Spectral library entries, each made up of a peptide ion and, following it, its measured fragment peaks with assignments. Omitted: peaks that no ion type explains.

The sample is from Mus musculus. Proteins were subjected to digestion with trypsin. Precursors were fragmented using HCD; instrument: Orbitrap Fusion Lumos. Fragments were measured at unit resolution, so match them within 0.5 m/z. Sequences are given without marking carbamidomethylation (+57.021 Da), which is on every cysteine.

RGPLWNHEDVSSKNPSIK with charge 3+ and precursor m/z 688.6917
129.07	476	a1 or y1-H2O
147.17	203	y1
444.31	53	y4
495.88	270	b8++
553.43	366	b9++
683.04	999	parent-H2O+++
724.43	194	b6
860.42	164	y8
926.25	95	y16++
954.69	878	y17++
959.64	313	y9 or b17++
1074.51	120	y10
1075.60	58	y10 13C
1105.59	41	b9
1203.56	66	y11
Reliability: confident, 99%